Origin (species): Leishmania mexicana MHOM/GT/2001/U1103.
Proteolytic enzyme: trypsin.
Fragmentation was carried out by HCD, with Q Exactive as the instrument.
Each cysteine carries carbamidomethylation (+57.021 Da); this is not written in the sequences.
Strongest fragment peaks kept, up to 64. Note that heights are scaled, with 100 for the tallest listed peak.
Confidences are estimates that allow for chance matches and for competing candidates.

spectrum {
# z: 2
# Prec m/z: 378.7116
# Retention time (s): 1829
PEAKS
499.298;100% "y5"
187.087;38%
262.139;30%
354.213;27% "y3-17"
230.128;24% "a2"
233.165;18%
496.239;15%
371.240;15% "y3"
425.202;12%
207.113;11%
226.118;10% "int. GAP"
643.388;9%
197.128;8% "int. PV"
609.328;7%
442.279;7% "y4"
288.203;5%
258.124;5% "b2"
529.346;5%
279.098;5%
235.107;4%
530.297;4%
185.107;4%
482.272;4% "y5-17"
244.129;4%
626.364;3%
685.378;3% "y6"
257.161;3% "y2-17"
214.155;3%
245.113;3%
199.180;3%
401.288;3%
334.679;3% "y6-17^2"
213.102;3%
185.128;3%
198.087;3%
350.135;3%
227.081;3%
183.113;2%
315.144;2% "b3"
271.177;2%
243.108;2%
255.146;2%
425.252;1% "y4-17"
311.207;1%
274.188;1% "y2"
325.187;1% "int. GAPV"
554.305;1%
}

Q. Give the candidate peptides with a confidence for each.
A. AWGAPVR - secure

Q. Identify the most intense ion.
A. The peak at m/z 499.298 is y5: the last 5 residues (GAPVR), charge 1+.

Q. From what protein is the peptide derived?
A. Translation elongation factor 1-beta (LMXM_33_0840, E9B4Q5), residues 141 to 147; number of other genes with the same peptide: 1.

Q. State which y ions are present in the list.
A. y2, y3, y4, y5 and y6.